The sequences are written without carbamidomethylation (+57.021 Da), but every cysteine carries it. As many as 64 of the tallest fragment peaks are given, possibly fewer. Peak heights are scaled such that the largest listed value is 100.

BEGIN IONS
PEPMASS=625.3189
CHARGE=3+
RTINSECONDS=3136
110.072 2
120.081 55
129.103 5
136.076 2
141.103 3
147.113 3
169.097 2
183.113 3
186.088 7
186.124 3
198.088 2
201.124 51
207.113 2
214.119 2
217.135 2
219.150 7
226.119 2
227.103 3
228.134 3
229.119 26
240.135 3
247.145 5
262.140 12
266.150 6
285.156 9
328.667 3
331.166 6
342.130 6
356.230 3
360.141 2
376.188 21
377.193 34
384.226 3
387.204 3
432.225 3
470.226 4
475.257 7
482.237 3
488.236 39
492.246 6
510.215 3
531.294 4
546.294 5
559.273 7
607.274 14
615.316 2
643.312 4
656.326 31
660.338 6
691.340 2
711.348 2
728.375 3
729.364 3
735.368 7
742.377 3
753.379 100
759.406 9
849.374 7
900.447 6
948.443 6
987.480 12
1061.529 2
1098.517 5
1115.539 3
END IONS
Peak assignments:
y1 +K: 147.113
y2 +D: 262.140
y4 +PE: 488.236
y5 +A: 559.273
y6 +P: 656.326
y6^2: 328.667
y7 +P: 753.379
y7^2: 377.193
y8 +F: 900.447
y9 +S: 987.480
y10 +Q: 1115.539
b2 +DL: 229.119
b3 +F: 376.188
b4 +V: 475.257
b5 +A: 546.294
b6 +N: 660.338
b7 +V: 759.406
y1-H2O: 129.103
y4-H2O: 470.226
y7-H2O: 735.368
y10-NH3: 1098.517
y13-H2O^2: 691.340
b6-NH3: 643.312
b7-NH3: 742.377
a2: 201.124
int PA-CO: 141.103
int PA: 169.097
int AN: 186.088
int NV-CO: 186.124
int NV: 214.119
int FV-CO: 219.150
int PE: 227.103
int VQ: 228.134
int FV: 247.145
int PPA: 266.150
int VAN: 285.156
int PED: 342.130
int VANV: 384.226
int FVAN: 432.225
int PPAPE: 492.246
int PPAPED: 607.274
F immonium: 120.081
Sequences that fit:
1) DLFVANVQSFPPAPEDK, 0.99
Calculated monoisotopic mass: 1872.9258 Da
Protein: Beta-arrestin-1 (ARRB1, P49407)
Position in protein: 78-94
Protein's organism: Homo sapiens
Observed mass: 1872.935 Da
Order not shown by the fragments: D1-L2, P14-E15

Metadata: The sample was sourced from Homo sapiens. Peptides were generated by digestion with trypsin. The peptide ions were fragmented by HCD.